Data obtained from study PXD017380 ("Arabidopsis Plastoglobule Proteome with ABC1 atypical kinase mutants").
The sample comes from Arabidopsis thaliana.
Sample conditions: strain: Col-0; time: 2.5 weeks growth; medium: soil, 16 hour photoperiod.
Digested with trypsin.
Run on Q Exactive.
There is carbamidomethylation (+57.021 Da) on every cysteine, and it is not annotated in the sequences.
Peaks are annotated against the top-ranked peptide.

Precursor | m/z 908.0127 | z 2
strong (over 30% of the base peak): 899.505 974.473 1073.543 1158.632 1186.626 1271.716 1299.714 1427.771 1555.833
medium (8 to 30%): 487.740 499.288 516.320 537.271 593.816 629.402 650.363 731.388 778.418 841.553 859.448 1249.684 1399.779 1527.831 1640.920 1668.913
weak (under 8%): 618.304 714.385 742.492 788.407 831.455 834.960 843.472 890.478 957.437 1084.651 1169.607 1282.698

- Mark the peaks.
    516.320 y4
  629.402 y5
  742.492 y6
  841.553 y7
  1084.651 y10
  618.304 b6
  731.388 b7
  788.407 b8
  859.448 b9
  974.473 b10
  487.740 b10^2+
  1073.543 b11
  537.271 b11^2+
  1186.626 b12
  593.816 b12^2+
  1299.714 b13
  650.363 b13^2+
  1427.771 b14
  714.385 b14^2+
  1555.833 b15
  778.418 b15^2+
  1668.913 b16
  834.960 b16^2+
  499.288 y4-17
  1640.920 y16-18
  957.437 b10-17
  1169.607 b12-17
  1282.698 b13-17
  831.455 a9
  1158.632 a12
  1271.716 a13
  1399.779 a14
  1527.831 a15
  899.505 p-17^2+

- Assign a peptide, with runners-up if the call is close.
    RAEGGFLGADVILQQLK (99%)

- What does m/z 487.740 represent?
  m/z 487.740 is due to b10^2+, that is, the first 10 residues (RAEGGFLGAD), charge 2+.

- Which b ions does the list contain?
  b6, b7, b8, b9, b10, b11, b12, b13, b14, b15 and b16.

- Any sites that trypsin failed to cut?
  Missed after R1; count 1.

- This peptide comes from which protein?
  Aminomethyltransferase, mitochondrial (GDCST, O65396), residues 302 to 318; it is shared, with other genes numbering 1.